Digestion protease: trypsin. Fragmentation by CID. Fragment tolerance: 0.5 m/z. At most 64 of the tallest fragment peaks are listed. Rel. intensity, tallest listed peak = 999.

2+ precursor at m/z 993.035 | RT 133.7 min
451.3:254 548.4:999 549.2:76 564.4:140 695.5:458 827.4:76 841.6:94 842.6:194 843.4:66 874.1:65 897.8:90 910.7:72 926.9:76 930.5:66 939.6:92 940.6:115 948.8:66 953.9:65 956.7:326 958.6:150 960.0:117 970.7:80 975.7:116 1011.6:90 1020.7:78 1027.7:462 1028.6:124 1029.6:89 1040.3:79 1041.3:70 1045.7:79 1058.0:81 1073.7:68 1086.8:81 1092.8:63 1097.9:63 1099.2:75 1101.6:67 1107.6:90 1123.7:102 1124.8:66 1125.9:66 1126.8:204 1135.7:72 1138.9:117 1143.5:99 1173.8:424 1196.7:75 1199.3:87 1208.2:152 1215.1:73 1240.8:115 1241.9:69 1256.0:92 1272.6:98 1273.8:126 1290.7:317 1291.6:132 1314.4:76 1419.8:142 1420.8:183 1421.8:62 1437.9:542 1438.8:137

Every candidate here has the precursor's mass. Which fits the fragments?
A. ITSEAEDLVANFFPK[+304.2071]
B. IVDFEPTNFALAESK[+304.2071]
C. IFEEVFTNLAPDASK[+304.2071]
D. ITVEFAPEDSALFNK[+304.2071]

ITSEAEDLVANFFPK[+304.2071], labeled A.

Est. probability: 99%
Fragment annotation: 451.3: y1, 548.4: y2, 695.5: y3, 842.6: y4, 930.5: a9, 939.6: y5-NH3, 940.6: b9-H2O, 956.7: y5, 958.6: b9, 1011.6: b10-H2O, 1027.7: y6, 1028.6: y6 isotope, 1126.8: y7, 1143.5: b11, 1272.6: b12-H2O, 1273.8: b12-NH3, 1290.7: b12, 1291.6: b12 isotope, 1419.8: b13-H2O, 1420.8: b13-NH3, 1421.8: b13-NH3 isotope, 1437.9: b13, 1438.8: b13 isotope